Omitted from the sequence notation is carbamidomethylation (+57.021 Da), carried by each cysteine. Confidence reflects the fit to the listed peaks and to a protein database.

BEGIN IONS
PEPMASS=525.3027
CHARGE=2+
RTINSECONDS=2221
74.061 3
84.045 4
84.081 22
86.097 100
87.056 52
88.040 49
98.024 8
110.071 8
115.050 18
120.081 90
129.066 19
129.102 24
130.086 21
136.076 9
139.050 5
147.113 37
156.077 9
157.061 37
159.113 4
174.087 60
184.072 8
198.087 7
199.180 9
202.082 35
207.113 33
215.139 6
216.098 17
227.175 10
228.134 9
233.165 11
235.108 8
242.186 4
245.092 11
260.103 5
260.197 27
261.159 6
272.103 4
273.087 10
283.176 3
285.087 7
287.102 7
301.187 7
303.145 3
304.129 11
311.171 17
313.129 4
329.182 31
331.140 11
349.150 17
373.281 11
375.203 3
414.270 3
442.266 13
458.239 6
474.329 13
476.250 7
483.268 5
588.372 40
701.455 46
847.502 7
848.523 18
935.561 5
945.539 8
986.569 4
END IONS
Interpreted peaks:
- imm. T, 74.061
- imm. K-NH3, 84.081
- imm. L/I, 86.097
- a1, 87.056
- imm. F, 120.081
- y1-H2O, 129.102
- y1-NH3, 130.086
- y1, 147.113
- a2, 174.087
- b2-H2O, 184.072
- int. NT-H2O, 198.087
- int. LL-CO, 199.180
- b2, 202.082
- int. SF-CO, 207.113
- int. TL, 215.139
- int. NT, 216.098
- int. LL, 227.175
- int. IN, 228.134
- int. FI-CO, 233.165
- int. SF, 235.108
- y2-H2O, 242.186
- y2, 260.197
- int. FI, 261.159
- int. INT-H2O, 311.171
- int. INT, 329.182
- b3-H2O, 331.140
- b3, 349.150
- y3, 373.281
- int. FIN, 375.203
- int. INTL, 442.266
- y4, 474.329
- int. FINT, 476.250
- y5, 588.372
- y6, 701.455
- y7, 848.523
- y8, 935.561
First choice: NSFINTLLK
ID confidence: secure
Mods: none
Formula: C48H80N12O14
Monoisotopic mass: 1048.5917 Da
Mass error: -0.8 ppm
Intensity explained: 75%
Backbone bonds with an ion: 8 of 8
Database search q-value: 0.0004
Source protein: Nucleolar preribosomal GTPase, putative (PF3D7_0528800, Q8I3H9)
Residues: 322-330
Precursor neutral mass: 1048.591 Da
Order not fixed by the main ion series: none

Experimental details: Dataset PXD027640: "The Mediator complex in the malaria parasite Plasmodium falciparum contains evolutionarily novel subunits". Sample: Plasmodium falciparum 3D7. Protein cleavage by trypsin. What were the spectra measured on? Q Exactive.